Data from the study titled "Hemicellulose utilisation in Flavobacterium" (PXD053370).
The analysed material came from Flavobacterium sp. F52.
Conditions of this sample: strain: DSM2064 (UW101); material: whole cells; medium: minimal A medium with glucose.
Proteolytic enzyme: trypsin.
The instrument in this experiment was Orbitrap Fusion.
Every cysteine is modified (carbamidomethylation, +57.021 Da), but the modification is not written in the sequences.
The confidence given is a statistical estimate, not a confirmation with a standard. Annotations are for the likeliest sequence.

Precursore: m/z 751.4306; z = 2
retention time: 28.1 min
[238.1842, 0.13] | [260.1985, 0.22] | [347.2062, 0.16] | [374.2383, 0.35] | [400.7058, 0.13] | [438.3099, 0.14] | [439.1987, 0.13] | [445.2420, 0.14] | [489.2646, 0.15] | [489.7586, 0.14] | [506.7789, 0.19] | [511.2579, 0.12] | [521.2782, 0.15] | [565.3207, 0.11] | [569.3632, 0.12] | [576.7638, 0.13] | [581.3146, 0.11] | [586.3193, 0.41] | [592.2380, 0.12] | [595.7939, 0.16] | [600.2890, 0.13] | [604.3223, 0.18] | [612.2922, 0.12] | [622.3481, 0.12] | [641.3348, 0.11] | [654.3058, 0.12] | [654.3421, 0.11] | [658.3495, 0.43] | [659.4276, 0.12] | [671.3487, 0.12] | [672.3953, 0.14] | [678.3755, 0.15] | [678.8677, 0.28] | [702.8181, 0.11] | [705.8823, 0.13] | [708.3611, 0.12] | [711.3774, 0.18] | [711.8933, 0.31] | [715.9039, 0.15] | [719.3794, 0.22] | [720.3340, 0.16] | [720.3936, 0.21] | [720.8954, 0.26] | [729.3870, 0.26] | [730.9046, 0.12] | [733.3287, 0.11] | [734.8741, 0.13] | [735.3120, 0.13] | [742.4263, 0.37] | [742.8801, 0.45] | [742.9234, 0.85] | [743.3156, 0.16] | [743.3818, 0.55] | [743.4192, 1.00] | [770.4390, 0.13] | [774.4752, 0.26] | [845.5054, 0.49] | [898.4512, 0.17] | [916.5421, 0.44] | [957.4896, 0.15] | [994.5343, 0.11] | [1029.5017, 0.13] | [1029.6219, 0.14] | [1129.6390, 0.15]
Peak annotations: 260.20 is y2; 374.24 is y3; 774.48 is y7; 845.51 is y8; 916.54 is y9; 1029.62 is y10; 586.32 is b6; 678.38 is b14²⁺; 569.36 is y5-NH3; 678.87 is y14-NH3²⁺; 711.38 is b8-NH3; 898.45 is b10-H2O; 742.43 is parent-H2O²⁺; 742.92 is parent-NH3²⁺; 743.42 is parent-NH3²⁺ M+1
Peptide matches:
- KADGTLAASTLVNIK, probability 99%
Mods: none; Calculated mass: 1500.8512 Da; Mass error: -3.0 ppm; Explained intensity: 40%; Bond coverage: 7 of 14; Neutral mass: 1500.847 Da; Residues the ladder does not order: K1-T5, S9-V12